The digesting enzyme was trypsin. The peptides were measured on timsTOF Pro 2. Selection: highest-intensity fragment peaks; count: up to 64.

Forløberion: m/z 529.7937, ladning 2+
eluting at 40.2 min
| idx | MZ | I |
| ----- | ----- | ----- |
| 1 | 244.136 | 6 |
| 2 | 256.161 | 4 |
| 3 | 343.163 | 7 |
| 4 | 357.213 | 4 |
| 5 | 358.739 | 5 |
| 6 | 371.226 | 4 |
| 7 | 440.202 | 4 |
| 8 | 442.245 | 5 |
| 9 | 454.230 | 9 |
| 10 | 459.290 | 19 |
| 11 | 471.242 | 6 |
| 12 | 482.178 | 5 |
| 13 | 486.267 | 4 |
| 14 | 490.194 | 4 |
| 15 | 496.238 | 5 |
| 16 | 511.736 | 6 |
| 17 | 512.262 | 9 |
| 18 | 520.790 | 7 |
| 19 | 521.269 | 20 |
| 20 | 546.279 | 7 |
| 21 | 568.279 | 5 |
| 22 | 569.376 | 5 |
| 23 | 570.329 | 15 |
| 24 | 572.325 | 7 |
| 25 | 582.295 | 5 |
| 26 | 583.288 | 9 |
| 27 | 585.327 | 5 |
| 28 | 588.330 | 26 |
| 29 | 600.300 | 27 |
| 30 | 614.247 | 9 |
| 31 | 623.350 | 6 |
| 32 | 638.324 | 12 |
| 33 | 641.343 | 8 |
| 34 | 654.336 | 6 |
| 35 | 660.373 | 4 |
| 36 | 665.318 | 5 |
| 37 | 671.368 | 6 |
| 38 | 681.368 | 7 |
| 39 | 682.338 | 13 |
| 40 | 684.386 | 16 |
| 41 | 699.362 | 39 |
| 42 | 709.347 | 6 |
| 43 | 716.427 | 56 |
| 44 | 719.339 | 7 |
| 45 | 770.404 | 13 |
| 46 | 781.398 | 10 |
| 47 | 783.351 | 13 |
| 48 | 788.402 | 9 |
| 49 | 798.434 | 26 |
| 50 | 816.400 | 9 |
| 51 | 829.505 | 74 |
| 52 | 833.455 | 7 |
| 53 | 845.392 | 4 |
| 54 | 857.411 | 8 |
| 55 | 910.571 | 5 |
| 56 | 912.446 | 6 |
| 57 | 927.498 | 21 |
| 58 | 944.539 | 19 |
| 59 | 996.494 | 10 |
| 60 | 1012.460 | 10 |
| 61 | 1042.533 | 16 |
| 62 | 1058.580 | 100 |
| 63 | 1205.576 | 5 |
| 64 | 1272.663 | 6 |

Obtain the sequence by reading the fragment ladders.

The neutral mass calculated from the precursor m/z 529.7937 and charge 2+ is 1057.573 Da.

y ions in order from the C-terminus, measured from water plus a proton (19.018):
y 459.290: +440.272 = a gap of unknown composition
y 588.330: +129.040 = E
y 716.427: +128.097 = K
y 829.505: +113.078 = L/I
y 944.539: +115.034 = D
From the last y ion up to MH+: 114.04 = N

Take a proton (1.007) as the start and read the b series from the N-terminus:
b 343.163: +342.156 = a gap of unknown composition
b 600.300: +257.137 = a gap (could be E + K, or R + T, in either order)
b 699.362: +99.062 = V
b 798.434: +99.072 = V
Difference between MH+ less water and the last b ion: 242.14 = a gap (could be E + L/I, or K + N, in either order)

Sequence with mass gaps: NDLKEVV(242.14 Da). L = Leu or Ile.

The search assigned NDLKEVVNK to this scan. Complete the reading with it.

Gap 242.14 -> NK (242.138)
Calculated mass 1057.577 Da; observed 1057.573 Da.

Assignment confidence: 99%
Interpreted peaks: 343.163 b3; 357.213 internal DLK; 371.226 internal LKE; 454.230 b4-NH3; 459.290 y4; 520.790 precursor-H2O^2; 570.329 y5-H2O; 582.295 b5-H2O; 588.330 y5; 600.300 b5; 671.368 a6; 682.338 b6-NH3; 699.362 b6; 716.427 y6; 781.398 b7-NH3; 798.434 b7; 829.505 y7; 927.498 y8-NH3; 944.539 y8; 1058.580 precursor